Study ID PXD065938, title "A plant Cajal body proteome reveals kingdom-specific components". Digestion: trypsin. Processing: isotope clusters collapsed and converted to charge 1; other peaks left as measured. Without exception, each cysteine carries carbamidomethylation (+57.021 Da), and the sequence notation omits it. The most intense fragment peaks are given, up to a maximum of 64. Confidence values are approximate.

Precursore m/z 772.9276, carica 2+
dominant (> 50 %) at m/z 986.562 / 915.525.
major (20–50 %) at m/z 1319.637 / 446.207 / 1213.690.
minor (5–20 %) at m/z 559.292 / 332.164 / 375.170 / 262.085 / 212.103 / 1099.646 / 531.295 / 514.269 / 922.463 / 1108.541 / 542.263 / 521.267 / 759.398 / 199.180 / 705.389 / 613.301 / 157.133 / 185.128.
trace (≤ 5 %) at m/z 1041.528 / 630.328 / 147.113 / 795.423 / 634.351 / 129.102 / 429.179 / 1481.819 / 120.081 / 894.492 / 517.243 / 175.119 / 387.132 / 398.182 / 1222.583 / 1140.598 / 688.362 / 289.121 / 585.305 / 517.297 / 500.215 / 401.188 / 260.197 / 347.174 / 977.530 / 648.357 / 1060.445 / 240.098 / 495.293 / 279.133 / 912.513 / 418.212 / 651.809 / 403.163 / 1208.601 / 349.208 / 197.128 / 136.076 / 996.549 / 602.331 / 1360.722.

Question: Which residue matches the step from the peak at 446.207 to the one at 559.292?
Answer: The gap is 113.085, which matches leucine or isoleucine (L/I), residue mass 113.084.

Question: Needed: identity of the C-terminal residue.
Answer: Arginine, written R.

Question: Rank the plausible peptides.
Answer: AIM(+15.99)NIAPLAISTTGR 0.99

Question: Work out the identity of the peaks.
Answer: y_10 (986.562); y_9 (915.525); b_4 (446.207); y_12 (1213.690); b_5 (559.292); b_3 (332.164); internal-IM(+15.99)N (375.170); internal-M(+15.99)N (262.085); y_11 (1099.646); a_5 (531.295); b_5-NH3 (542.263); y_5 (521.267); y_7 (705.389); b_6-NH3 (613.301); a_2 (157.133); b_2 (185.128); b_6 (630.328); y_6 (634.351); b_4-NH3 (429.179); y_1 (175.119); y_7-NH3 (688.362); b_5-CH4SO (495.293); a_4 (418.212); a_6 (602.331); y_13 (1360.722)

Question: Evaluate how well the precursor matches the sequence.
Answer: Calculated m/z: 772.9269; error: +0.9 ppm.

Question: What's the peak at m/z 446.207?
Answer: What appears at m/z 446.207 is b_4, namely the first 4 residues (AIMN), charge 1+.